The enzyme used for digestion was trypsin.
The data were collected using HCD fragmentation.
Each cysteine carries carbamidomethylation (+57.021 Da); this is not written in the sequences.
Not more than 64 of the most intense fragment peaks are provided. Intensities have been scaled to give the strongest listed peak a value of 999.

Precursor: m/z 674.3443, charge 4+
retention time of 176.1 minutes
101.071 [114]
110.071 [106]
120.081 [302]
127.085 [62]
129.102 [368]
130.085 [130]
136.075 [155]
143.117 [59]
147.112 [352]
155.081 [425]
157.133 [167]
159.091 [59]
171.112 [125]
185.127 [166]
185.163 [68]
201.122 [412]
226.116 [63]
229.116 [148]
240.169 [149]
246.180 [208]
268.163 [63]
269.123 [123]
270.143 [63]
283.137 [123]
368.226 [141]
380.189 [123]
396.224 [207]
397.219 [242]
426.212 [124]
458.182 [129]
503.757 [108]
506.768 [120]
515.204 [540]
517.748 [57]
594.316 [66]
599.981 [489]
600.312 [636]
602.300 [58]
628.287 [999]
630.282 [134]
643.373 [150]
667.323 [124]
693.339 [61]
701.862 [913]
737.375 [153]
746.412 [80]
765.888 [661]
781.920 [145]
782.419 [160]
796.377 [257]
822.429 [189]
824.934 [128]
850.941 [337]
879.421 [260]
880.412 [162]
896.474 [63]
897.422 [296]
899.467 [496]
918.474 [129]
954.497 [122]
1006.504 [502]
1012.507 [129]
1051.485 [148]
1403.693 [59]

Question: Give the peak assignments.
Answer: 147.112 y1 +K | 246.180 y2 +V | 667.323 y5 +YEE | 1006.504 y8 +PEL | 503.757 y8^2+ | 701.862 y12^2+ | 737.375 y13^2+ +A | 765.888 y14^2+ +G | 822.429 y15^2+ +I | 850.941 y16^2+ +G | 899.467 y17^2+ +P | 599.981 y17^3+ | 594.316 y23^4+ | 458.182 b3 +(ac)-MFH | 515.204 b4 +G | 628.287 b5 +I | 796.377 b7 +PA | 897.422 b8 +T | 129.102 y1-H2O | 130.085 y1-NH3 | 693.339 y12-NH3^2+ | 879.421 b8-H2O | 602.300 b12-H2O^2+ | 127.085 PG-CO internal | 143.117 GI-CO internal | 155.081 PG internal | 171.112 GI internal | 201.122 EV-CO internal | 226.116 GAP internal | 229.116 EV internal | 268.163 GIP internal | 269.123 PGN internal | 270.143 PAT internal | 283.137 GAPG internal | 396.224 PGIGA internal | 397.219 PGNK internal | 110.071 imm(H) | 120.081 imm(F) | 136.075 imm(Y) | 600.312 y17^3+ iso1

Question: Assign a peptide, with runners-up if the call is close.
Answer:
1. (ac)-MFHGIPATPGIGAPGNKPELYEEVK, probability 0.99